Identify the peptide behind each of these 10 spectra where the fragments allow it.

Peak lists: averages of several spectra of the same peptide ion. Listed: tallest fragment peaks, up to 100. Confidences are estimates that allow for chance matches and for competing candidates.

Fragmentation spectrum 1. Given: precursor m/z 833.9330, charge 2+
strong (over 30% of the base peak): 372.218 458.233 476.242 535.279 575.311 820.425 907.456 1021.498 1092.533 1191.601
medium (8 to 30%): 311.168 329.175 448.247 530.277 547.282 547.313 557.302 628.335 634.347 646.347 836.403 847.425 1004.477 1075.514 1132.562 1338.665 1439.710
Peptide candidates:
1. GAVTFVANSWVYPAGK | firm
Marked peaks: 311.168 (b4-H2O), 329.175 (b4), 372.218 (y4), 448.247 (a5), 458.233 (b5-H2O), 476.242 (b5), 535.279 (y5), 547.313 (a6), 557.302 (b6-H2O), 575.311 (b6), 628.335 (b7-H2O), 634.347 (y6), 646.347 (b7), 820.425 (y7), 847.425 (b9), 907.456 (y8), 1004.477 (y9-NH3), 1021.498 (y9), 1075.514 (y10-NH3), 1092.533 (y10), 1132.562 (b11), 1191.601 (y11), 1338.665 (y12), 1439.710 (y13)

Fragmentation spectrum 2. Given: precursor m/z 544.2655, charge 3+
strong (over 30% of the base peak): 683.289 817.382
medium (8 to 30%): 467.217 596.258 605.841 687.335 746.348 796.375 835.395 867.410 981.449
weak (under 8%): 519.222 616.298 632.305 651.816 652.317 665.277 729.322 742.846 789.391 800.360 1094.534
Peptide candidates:
1. EQAAHLNAISEYER | firm
Marked peaks: 467.217 (y3), 519.222 (b5-H2O), 596.258 (y4), 616.298 (y10++), 632.305 (b6-H2O), 651.816 (y11++), 652.317 (y11++ iso1), 665.277 (y5-H2O), 683.289 (y5), 687.335 (y12++), 742.846 (y13-NH3++), 746.348 (b7-H2O), 796.375 (y6), 817.382 (b8-H2O), 835.395 (b8), 867.410 (y7), 981.449 (y8), 1094.534 (y9)

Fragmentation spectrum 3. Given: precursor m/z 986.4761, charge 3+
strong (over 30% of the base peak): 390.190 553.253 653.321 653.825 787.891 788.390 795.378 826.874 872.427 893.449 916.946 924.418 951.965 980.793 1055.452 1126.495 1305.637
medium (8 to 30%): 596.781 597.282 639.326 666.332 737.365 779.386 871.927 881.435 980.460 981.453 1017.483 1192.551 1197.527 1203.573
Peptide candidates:
1. GAGFGPHAVVPSDIPATWAAMEELYDAGK | good
Marked peaks: 390.190 (y4), 553.253 (y5), 596.781 (b13++), 597.282 (b13++ iso1), 653.321 (b14++), 653.825 (b14++ iso1), 666.332 (y6), 737.365 (b16++), 787.891 (b17++), 788.390 (b17++ iso1), 795.378 (y7), 826.874 (y15++), 871.927 (b18-H2O++), 872.427 (b18-H2O++ iso1), 893.449 (b10), 924.418 (y8), 951.965 (b20++), 980.460 (precursor-H2O+++), 980.793 (precursor-NH3+++), 1017.483 (b21++), 1055.452 (y9), 1126.495 (y10), 1192.551 (b13), 1197.527 (y11), 1305.637 (b14)

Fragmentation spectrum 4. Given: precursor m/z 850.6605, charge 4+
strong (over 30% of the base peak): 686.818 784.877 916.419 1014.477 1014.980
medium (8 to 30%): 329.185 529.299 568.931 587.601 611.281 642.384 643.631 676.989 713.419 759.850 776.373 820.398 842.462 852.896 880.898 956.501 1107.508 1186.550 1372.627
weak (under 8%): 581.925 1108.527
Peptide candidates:
1. FRPSSSHDTTVTTTNAGAPVWN[+0.9840]DNEALTVGPR | fair
2. FRPSSSHDTTVTTTNAGAPVWNDN[+0.9840]EALTVGPR | speculative
Marked peaks, assuming the first: 329.185 (y3), 529.299 (y5), 587.601 (b17+++), 611.281 (b18+++), 642.384 (y6), 643.631 (b19+++), 686.818 (y12++), 713.419 (y7), 759.850 (b14++), 784.877 (y14++), 820.398 (y15++), 842.462 (y8), 880.898 (b17++), 916.419 (b18++), 956.501 (y9), 1014.477 (b20++), 1014.980 (b20++ iso1), 1107.508 (b21++), 1186.550 (y11), 1372.627 (y12)

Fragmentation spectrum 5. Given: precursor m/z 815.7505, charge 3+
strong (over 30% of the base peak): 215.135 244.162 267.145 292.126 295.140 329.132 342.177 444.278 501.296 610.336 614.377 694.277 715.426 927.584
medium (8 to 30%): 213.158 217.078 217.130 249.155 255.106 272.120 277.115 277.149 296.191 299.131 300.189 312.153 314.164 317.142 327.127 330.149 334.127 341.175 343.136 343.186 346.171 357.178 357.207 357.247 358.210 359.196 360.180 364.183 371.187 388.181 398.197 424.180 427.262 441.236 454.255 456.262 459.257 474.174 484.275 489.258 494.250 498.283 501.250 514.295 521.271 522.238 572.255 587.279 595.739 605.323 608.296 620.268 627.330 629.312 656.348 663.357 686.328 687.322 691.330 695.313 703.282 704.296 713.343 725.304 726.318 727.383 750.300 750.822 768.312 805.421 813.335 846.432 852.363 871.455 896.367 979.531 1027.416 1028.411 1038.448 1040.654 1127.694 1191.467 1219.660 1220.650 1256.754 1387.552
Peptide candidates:
1. FFEGSAEQMYQSLIVTLGSLPK | firm
Marked peaks: 244.162 (y2), 267.145 (a2), 295.140 (b2), 357.247 (y3), 358.210 (y7++), 424.180 (b3), 427.262 (y4-NH3), 444.278 (y4), 484.275 (y5-NH3), 501.296 (y5), 614.377 (y6), 715.426 (y7), 750.300 (b7-H2O), 768.312 (b7), 896.367 (b8), 927.584 (y9), 1027.416 (b9), 1028.411 (b9 iso1), 1040.654 (y10), 1127.694 (y11), 1387.552 (b12-H2O)

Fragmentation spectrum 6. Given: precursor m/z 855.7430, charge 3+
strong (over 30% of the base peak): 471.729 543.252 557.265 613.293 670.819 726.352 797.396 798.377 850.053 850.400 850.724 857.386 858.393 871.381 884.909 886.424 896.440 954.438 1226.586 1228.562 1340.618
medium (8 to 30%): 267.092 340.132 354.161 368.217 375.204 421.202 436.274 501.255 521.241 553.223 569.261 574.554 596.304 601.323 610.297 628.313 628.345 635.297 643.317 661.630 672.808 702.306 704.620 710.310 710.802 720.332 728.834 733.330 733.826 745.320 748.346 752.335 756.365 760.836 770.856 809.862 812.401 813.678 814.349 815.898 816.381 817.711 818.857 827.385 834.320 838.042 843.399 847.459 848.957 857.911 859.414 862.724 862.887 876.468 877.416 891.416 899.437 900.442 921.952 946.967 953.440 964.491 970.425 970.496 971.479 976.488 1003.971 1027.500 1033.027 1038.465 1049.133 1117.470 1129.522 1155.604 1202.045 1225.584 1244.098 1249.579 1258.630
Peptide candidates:
1. EYHLVDGGVAANNPTMVAM[+15.9949]SMLTK | tentative
2. EYHLVDGGVAANNPTMVAMSM[+15.9949]LTK | speculative
Marked peaks, assuming the first: 521.241 (b10++), 543.252 (b4), 613.293 (y11++), 670.819 (b13++), 710.310 (b14-H2O++), 710.802 (b14-NH3++), 726.352 (y6), 760.836 (b15-H2O++), 797.396 (y7), 798.377 (y15++), 814.349 (b7), 843.399 (a8), 850.053 (precursor-NH3+++), 850.400 (precursor-NH3+++ iso1), 850.724 (precursor-NH3+++ iso2), 871.381 (b8), 884.909 (b17++), 896.440 (y8), 953.440 (y19-H2O++), 970.496 (b9), 1027.500 (y9), 1225.584 (y11), 1226.586 (b12), 1340.618 (b13)

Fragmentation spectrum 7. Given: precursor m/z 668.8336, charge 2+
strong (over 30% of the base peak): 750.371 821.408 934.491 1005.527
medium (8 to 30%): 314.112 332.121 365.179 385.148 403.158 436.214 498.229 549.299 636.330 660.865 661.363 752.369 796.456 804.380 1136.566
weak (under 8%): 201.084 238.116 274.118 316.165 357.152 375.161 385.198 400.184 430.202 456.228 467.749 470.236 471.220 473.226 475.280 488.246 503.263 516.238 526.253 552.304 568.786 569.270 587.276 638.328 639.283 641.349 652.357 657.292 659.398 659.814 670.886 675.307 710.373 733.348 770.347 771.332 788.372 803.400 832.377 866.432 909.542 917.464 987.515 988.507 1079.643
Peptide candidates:
1. EAMALANSIASMK | firm
Marked peaks: 201.084 (b2), 274.118 (internal-AMA), 314.112 (b3-H2O), 316.165 (internal-MAL), 332.121 (b3), 365.179 (y3), 375.161 (a4), 385.148 (b4-H2O), 403.158 (b4), 436.214 (y4), 467.749 (y9++), 488.246 (a5), 498.229 (b5-H2O), 503.263 (y10++), 516.238 (b5), 549.299 (y5), 568.786 (y11++), 569.270 (b6-H2O), 587.276 (b6), 636.330 (y6), 659.814 (precursor-H2O++), 733.348 (y7-NH3), 750.371 (y7), 770.347 (b8-H2O), 771.332 (b8-NH3), 803.400 (y8-H2O), 804.380 (y8-NH3), 821.408 (y8), 917.464 (y9-NH3), 934.491 (y9), 987.515 (y10-H2O), 988.507 (y10-NH3), 1005.527 (y10), 1136.566 (y11)

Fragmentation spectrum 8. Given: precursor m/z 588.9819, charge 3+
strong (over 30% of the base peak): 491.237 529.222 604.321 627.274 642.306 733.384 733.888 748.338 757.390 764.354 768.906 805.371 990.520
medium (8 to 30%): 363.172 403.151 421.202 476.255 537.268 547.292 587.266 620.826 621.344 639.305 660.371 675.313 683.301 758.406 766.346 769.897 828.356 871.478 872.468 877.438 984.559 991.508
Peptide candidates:
1. EVAPQHILLC[+57.0215]LTGEGK | firm
Marked peaks: 363.172 (internal-PQH), 476.255 (internal-PQHI), 491.237 (y5), 604.321 (y6), 620.826 (y11++), 733.384 (y13++), 733.888 (y13++ iso1), 757.390 (b7-H2O), 758.406 (b7-H2O iso1), 764.354 (y7), 768.906 (y14++), 871.478 (b8-NH3), 872.468 (b8-NH3 iso1), 877.438 (y8), 984.559 (b9-NH3), 990.520 (y9), 991.508 (y9 iso1)

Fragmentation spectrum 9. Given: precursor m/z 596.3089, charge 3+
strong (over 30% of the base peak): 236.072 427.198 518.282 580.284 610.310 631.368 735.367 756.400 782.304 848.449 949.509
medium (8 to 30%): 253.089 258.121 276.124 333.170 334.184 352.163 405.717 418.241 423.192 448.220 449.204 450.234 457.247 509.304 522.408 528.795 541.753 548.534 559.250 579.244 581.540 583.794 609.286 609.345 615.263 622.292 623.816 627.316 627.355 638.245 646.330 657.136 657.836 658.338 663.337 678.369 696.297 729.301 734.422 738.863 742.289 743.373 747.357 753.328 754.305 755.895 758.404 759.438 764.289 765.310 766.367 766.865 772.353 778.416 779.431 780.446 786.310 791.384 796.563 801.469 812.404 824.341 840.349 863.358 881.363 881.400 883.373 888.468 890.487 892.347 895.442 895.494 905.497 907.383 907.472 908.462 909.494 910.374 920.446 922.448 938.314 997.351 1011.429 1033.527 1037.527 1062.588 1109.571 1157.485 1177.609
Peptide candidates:
1. FQ[+0.9840]PVHDLTIGVEFGAR | firm
Marked peaks: 334.184 (internal-PVH), 352.163 (internal-VHD), 449.204 (internal-PVHD), 450.234 (y4), 580.284 (y11-H2O++), 610.310 (b5), 657.836 (y12++), 658.338 (y12++ iso1), 663.337 (internal-PVHDLT), 678.369 (y6), 735.367 (y7), 755.895 (y14++), 848.449 (y8), 922.448 (b8-NH3), 949.509 (y9), 1062.588 (y10), 1109.571 (b10), 1177.609 (y11)

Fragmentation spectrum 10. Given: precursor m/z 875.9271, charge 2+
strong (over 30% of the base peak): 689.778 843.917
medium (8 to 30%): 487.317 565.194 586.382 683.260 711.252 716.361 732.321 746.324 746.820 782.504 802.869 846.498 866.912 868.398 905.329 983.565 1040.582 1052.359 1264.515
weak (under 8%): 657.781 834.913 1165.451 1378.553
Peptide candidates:
1. FGDDEFGHM[+15.9949]LVNILK | firm
Marked peaks: 487.317 (y4), 586.382 (y5), 683.260 (a6), 689.778 (b12++), 711.252 (b6), 716.361 (y12++), 746.324 (b13++), 746.820 (b13++ iso1), 782.504 (y7-CH4SO), 802.869 (b14++), 843.917 (precursor-CH4SO++), 846.498 (y7), 866.912 (precursor-H2O++), 905.329 (b8), 983.565 (y8), 1040.582 (y9), 1052.359 (b9), 1165.451 (b10), 1264.515 (b11), 1378.553 (b12)

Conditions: Sample from Zea mays. Frag. method: CID.